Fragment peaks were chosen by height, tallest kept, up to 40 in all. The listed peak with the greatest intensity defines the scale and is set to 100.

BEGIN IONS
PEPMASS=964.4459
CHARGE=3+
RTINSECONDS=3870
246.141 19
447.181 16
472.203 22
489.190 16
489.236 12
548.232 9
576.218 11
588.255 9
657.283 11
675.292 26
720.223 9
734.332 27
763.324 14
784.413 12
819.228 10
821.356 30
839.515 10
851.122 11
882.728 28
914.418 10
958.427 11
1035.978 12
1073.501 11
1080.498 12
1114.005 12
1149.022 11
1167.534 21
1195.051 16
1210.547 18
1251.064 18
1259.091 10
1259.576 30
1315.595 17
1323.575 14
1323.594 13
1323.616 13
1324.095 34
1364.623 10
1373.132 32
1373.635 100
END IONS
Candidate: DIENQYETQITQIEHEVSSSGQEVQ
Posterior probability: 0.90
Modifications: none | Precursor error: +1.9 ppm | Explained intensity: 55% | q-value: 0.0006 | Taxon: Homo sapiens | Observed mass: 2890.316 Da | Peptide ends: one end was not made by the enzyme
What each peak is: y(2) 246.141, b(4) 472.203, y(7) 734.332, b(6) 763.324, y(8) 821.356, prec-18^3 958.427, b(17)^2 1035.978, b(19)-18^2 1114.005, b(21)^2 1195.051, y(21)^2 1210.547, b(22)^2 1259.091, y(12) 1315.595, b(23)^2 1323.594, b(23)^2+i 1324.095, b(24)-17^2 1364.623, b(24)^2 1373.132, b(24)^2+i 1373.635

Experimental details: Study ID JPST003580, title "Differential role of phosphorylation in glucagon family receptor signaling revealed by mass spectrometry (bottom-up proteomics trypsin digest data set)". Organism(s): Homo sapiens. Digest: trypsin.